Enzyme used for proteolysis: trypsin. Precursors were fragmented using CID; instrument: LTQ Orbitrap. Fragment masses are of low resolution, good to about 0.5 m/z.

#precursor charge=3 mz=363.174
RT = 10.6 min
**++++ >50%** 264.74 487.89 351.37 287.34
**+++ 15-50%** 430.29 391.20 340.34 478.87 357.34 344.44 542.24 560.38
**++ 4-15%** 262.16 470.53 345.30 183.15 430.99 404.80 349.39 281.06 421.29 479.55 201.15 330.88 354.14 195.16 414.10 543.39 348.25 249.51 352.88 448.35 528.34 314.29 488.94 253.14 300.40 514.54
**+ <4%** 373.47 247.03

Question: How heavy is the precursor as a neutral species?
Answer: Neutral mass = 3 × (m/z − 1.00728) = 1086.500 Da.

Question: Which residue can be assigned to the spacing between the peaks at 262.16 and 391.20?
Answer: A gap of 129.04 fits glutamate (E), residue mass 129.04.

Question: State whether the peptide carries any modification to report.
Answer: No reportable modification.

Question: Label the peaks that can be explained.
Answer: y4^2 264.74 | y8^2 487.89 | y7^3 287.34 | y7^2 430.29 | y3 391.20 | b6-H2O^2 340.34 | y8-H2O^2 478.87 | parent-H2O^3 357.34 | b5-H2O 542.24 | b5 560.38 | y2 262.16 | b7-H2O^2 404.80 | b6^2 349.39 | a2 201.15 | b5-H2O isotope 543.39 | b3-H2O 348.25 | y4 528.34

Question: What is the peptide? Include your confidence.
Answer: IDHGHHESR
Assignment confidence: 0.99

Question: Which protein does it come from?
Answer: Alkaline phosphatase, placental type (ALPP, P05187), residues 337 to 345; the same sequence is also encoded elsewhere (other genes: 1).

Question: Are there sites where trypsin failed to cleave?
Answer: It has none.

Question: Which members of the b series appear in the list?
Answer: b5 and b6.